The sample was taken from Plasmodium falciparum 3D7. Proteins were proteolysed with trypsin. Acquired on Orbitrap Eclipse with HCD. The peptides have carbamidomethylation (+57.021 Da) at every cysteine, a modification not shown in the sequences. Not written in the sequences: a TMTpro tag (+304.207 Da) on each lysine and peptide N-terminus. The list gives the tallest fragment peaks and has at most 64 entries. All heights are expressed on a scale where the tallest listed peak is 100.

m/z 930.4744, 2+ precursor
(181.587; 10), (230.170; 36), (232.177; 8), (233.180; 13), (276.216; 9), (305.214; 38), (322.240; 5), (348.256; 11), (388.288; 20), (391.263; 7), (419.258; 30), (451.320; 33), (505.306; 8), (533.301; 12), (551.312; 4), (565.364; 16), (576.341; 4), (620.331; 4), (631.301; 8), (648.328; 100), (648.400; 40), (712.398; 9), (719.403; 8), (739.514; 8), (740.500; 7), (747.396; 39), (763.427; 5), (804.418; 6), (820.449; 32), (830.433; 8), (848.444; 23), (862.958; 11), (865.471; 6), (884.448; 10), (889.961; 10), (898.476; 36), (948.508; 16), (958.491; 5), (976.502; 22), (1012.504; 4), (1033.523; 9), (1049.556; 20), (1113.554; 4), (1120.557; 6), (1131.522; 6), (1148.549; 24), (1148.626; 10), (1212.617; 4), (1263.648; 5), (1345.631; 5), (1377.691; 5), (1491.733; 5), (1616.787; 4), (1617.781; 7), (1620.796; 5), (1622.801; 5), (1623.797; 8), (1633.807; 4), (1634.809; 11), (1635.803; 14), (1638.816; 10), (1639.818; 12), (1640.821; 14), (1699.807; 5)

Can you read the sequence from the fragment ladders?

The precursor's neutral mass is 1858.934 Da, given m/z 930.4744 and charge 2+.

From a start of water plus a proton (19.018), the y ions read from the C-terminal end:
y1 451.320: +432.302 = K(+304.21)
y2 565.364: +114.044 = N
y3 712.398: +147.034 = M(+15.99)
y5 884.448: +172.050 = maybe D + G; order not shown
y6 1012.504: +128.056 = Q
y7 1113.554: +101.050 = T
y8 1212.617: +99.063 = V
Gap between the last y ion and the whole peptide (MH+): 647.32 = unidentified residues

b ladder, starting at 1.007 for a proton, read from the N-terminus:
b1 419.258: +418.251 = N with the terminal +304.21
b2 533.301: +114.043 = N
b3 648.328: +115.027 = D
b4 747.396: +99.068 = V
b5 848.444: +101.048 = T
b6 976.502: +128.058 = Q
b7 1033.523: +57.021 = G
b8 1148.549: +115.026 = D
Taking water and the last b ion from MH+ leaves 693.38 = unidentified residues

The match is the peptide NNDVTQGDM[Oxidation]NK. Its calculated mass is 1858.934 Da.

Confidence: 99%
Fragment annotation:
  648.328 b3
  648.400 y3-CH4SO
  747.396 b4
  305.214 tag ion
  898.476 parent-CH4SO++
  451.320 y1
  820.449 a5
  419.258 b1
  1148.549 b8
  848.444 b5
  976.502 b6
  1049.556 y7-CH4SO
  948.508 a6
  565.364 y2
  533.301 b2
  1148.626 y8-CH4SO
  884.448 y5
  1033.523 b7
  712.398 y3
  719.403 a4
  505.306 a2
  830.433 b5-H2O
  631.301 b3-NH3
  391.263 a1
  1131.522 b8-NH3
  1120.557 a8
  958.491 b6-H2O
  1345.631 b10-CH4SO
  763.427 y4-CH4SO
  1377.691 y10-CH4SO
  1263.648 y9-CH4SO
  1212.617 y8
  1012.504 y6
  620.331 a3
  1113.554 y7